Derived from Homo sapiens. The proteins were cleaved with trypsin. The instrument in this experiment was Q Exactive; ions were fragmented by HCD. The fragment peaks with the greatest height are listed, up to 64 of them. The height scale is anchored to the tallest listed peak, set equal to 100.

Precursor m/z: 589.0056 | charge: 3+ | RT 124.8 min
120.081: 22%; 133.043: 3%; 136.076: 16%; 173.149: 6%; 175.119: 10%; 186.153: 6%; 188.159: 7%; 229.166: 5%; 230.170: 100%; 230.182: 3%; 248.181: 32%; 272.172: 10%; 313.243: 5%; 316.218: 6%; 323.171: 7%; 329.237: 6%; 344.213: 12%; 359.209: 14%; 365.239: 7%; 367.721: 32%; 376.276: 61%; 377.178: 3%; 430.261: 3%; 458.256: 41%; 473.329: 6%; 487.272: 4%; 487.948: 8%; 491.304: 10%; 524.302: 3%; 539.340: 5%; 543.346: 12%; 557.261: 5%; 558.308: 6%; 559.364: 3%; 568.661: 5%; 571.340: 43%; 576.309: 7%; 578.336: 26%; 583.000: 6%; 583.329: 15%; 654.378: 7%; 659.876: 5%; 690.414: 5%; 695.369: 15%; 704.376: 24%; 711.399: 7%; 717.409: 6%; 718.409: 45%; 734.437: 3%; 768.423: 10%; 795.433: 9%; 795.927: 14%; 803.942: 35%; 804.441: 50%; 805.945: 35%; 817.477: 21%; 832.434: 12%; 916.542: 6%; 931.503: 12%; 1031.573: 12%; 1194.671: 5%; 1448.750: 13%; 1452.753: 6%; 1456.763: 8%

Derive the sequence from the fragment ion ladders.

The 3+ precursor at m/z 589.0056 corresponds to a neutral mass of 1763.995 Da.

We read the y series from the C-terminus, starting from water plus a proton (19.018):
y1 376.276: +357.258 = K(+229.16)
y2 491.304: +115.028 = D
y3 578.336: +87.032 = S
y4 734.437: +156.101 = R
y? 1194.671: +460.234 = residues not identified by this step
MH+ minus the last y ion: 570.33 = residues not identified by this step

With a proton (1.007) as the starting point, the b ladder from the N-terminus reads:
b1 344.213: +343.206 = N with the terminal +229.16
b2 458.256: +114.043 = N
b3 571.340: +113.084 = L/I
b4 718.409: +147.069 = F
b5 817.477: +99.068 = V
b6 916.542: +99.065 = V
b7 1031.573: +115.031 = D

The match is [TMT6plex]-NNLFVVDRSDK[TMT6plex] (calculated mass 1763.994 Da). Note that the steps do not separate L from I.

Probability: 99%
Annotation:
mz,ion
120.081,Imm-F
230.170,tag ion
316.218,a(1)
344.213,b(1)
359.209,y(4)-NH3²⁺
367.721,y(4)²⁺
376.276,y(1)
430.261,a(2)
458.256,b(2)
491.304,y(2)
524.302,y(7)²⁺
543.346,a(3)
571.340,b(3)
578.336,y(3)
583.000,p-H2O³⁺
583.329,p-NH3³⁺
654.378,y(9)²⁺
690.414,a(4)
695.369,b(10)²⁺
711.399,y(10)²⁺
717.409,y(4)-NH3
718.409,b(4)
734.437,y(4)
817.477,b(5)
832.434,y(5)-NH3
916.542,b(6)
931.503,y(6)-NH3
1031.573,b(7)
1194.671,y(8)